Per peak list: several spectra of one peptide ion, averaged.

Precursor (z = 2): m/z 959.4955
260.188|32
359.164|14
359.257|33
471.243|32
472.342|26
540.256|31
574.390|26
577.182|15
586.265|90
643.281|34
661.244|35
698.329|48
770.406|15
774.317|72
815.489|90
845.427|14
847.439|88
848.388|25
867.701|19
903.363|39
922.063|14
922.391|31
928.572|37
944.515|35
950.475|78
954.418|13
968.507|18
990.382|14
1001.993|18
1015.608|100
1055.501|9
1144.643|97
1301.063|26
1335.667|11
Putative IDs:
1. IDELDGMESLNQTLVIK (prob. 0.99)
Modifications: none; Molecular formula: C82H140N20O30S; Residues whose order the peaks leave open: I1-D2, E3-L4, N11-T13, I16-K17
Fragment annotation: 1015.608: y9; 1144.643: y10; 815.489: y7; 586.265: b5; 950.475: parent-H2O++; 774.317: b7; 903.363: b8; 928.572: y8; 643.281: b6; 359.257: y3; 260.188: y2; 471.243: b4; 472.342: y4; 845.427: y15++; 990.382: b9

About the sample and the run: Sampled organism(s): Zea mays. Fragmentation mode: CID.